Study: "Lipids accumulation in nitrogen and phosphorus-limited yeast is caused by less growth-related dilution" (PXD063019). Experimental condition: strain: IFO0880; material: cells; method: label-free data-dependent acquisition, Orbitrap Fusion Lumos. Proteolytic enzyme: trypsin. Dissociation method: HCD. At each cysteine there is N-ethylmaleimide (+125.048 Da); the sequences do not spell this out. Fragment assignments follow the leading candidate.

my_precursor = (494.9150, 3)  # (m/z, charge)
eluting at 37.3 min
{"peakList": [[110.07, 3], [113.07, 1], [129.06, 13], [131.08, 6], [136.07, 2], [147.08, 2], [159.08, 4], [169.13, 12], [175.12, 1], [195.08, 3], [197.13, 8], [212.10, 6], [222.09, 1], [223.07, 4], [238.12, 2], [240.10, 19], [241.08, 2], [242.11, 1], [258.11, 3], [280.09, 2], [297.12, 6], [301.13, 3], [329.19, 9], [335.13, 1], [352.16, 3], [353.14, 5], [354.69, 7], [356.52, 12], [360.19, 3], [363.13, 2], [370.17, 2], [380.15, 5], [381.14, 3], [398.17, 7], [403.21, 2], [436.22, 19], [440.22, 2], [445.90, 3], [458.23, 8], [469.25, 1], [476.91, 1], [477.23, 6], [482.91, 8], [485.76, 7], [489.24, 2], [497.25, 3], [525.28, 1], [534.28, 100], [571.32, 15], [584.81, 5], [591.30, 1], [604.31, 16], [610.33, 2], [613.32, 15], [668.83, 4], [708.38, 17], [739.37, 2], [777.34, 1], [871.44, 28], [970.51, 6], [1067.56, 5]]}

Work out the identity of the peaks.
175.12 y1 +R | 329.19 y3 +GP | 458.23 y4 +E | 571.32 y5 +L | 708.38 y6 +H | 354.69 y6 2+ | 871.44 y7 +Y | 436.22 y7 2+ | 970.51 y8 +V | 485.76 y8 2+ | 1067.56 y9 +P | 534.28 y9 2+ | 584.81 y10 2+ +T | 613.32 y11 2+ +G | 258.11 b2 +EQ | 440.22 y4-H2O | 525.28 y9-H2O 2+ | 604.31 y11-H2O 2+ | 668.83 y12-NH3 2+ | 240.10 b2-H2O | 241.08 b2-NH3 | 297.12 b3-H2O | 398.17 b4-H2O | 489.24 prec-NH3 3+ | 131.08 internal GT-CO | 159.08 internal GT | 169.13 internal PV-CO | 197.13 internal PV | 301.13 internal YH | 360.19 internal PVY | 497.25 internal PVYH | 610.33 internal PVYHL | 739.37 internal PVYHLE | 110.07 immonium H | 136.07 immonium Y

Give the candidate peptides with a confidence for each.
EQGTPVYHLEGPR (firm, 99%)